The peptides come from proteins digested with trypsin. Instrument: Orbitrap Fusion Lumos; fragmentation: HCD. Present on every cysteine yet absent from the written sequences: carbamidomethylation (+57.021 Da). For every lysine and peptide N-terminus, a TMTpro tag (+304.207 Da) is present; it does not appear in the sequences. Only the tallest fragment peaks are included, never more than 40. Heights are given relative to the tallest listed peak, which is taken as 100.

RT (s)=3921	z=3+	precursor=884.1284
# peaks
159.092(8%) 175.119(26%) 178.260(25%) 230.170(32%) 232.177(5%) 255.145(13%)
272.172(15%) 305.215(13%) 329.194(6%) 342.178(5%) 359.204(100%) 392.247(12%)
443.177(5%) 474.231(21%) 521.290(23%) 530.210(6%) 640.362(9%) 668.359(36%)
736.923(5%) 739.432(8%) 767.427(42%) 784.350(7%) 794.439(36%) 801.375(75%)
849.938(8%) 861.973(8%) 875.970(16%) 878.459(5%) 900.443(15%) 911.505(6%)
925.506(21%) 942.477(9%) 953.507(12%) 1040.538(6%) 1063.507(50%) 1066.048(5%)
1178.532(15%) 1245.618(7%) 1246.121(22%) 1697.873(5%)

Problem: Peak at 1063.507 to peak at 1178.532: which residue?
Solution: The interval measures 115.025 and matches aspartate (D), residue mass 115.027.

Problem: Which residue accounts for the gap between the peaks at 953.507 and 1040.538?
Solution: It works out to 87.031, which fits serine (S) (residue mass 87.032).

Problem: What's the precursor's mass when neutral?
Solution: In daltons, 2649.363, from (m/z − 1.00728) × 3.

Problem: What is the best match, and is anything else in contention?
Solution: SEFVWSKDYVPTEDSPR
Est. probability: 99%

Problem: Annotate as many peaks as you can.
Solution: 359.204 y(3) | 801.375 y(7) | 1063.507 y(9) | 767.427 b(4) | 794.439 b(8)^2 | 668.359 b(3) | 175.119 y(1) | 521.290 b(2) | 474.231 y(4) | 925.506 b(10)^2 | 875.970 b(9)^2 | 1178.532 y(10) | 900.443 y(8) | 272.172 y(2) | 305.215 whole tag | 255.145 y(2)-NH3 | 392.247 b(1) | 953.507 b(5) | 942.477 y(13)^2 | 640.362 a(3) | 159.092 Imm-W | 739.432 a(4) | 784.350 y(7)-NH3 | 530.210 internal PTEDS | 1040.538 b(6) | 1697.873 y(12) | 736.923 b(7)^2 | 878.459 precursor-NH3^3 | 342.178 y(3)-NH3 | 443.177 internal PTED

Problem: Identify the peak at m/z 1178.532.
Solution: The signal at m/z 1178.532 corresponds to y(10), namely the last 10 residues (DYVPTEDSPR), charge 1+.